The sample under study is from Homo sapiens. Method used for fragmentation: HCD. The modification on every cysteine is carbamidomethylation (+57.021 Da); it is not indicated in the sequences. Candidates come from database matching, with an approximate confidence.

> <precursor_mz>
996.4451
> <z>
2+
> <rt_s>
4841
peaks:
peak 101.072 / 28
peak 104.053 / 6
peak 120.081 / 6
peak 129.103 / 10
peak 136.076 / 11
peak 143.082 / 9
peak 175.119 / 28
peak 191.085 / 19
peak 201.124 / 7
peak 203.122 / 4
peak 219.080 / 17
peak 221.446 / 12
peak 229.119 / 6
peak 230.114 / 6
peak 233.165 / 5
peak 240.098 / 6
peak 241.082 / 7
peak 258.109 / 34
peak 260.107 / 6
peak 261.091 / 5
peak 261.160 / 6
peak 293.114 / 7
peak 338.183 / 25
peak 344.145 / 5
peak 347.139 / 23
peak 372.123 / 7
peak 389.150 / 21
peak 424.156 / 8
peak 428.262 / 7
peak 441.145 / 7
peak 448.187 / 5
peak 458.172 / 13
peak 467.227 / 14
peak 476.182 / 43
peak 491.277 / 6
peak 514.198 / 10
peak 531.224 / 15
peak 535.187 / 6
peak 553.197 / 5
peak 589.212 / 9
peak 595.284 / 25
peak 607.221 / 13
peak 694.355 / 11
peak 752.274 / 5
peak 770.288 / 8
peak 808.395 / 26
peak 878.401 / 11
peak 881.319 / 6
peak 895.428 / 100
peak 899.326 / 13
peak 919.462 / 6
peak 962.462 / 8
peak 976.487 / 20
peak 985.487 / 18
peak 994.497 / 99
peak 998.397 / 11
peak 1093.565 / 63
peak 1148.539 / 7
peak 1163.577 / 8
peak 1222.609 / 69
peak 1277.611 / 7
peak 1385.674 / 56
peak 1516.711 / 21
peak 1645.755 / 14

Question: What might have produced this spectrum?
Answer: SMQEMYEVVSNVQEYR (99%)

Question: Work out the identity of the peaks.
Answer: 895.428 [y7]; 994.497 [y8]; 1222.609 [y10]; 1093.565 [y9]; 1385.674 [y11]; 476.182 [b4]; 258.109 [internal QE]; 175.119 [y1]; 101.072 [imm(Q)]; 808.395 [y6]; 338.183 [y2]; 595.284 [y4]; 347.139 [b3]; 1516.711 [y12]; 389.150 [internal MQE]; 976.487 [y8-H2O]; 191.085 [a2]; 219.080 [b2]; 467.227 [y3]; 1645.755 [y13]; 899.326 [b7]; 607.221 [b5]; 458.172 [b4-H2O]; 136.076 [imm(Y)]; 878.401 [y7-NH3]; 694.355 [y5]; 998.397 [b8]; 589.212 [b5-H2O]; 424.156 [internal EMY]; 770.288 [b6]; 293.114 [internal YE]; 201.124 [internal EV-CO]; 260.107 [internal MQ]; 881.319 [b7-H2O]; 240.098 [internal QE-H2O]; 104.053 [imm(M)]; 230.114 [internal QE-CO]; 229.119 [internal EV]; 261.091 [internal EM]; 448.187 [a4]; 752.274 [b6-H2O]; 553.197 [internal EMYE]

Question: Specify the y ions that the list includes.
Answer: y1, y2, y3, y4, y5, y6, y7, y8, y9, y10, y11, y12 and y13.

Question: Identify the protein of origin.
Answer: Coenzyme Q-binding protein COQ10 homolog A, mitochondrial (COQ10A, Q96MF6), residues 96 to 111.

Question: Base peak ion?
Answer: What appears at m/z 895.428 is y7, namely the last 7 residues (SNVQEYR), charge 1+.

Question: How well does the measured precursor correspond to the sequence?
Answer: theoretical_mz=996.4455; error=-0.4 ppm.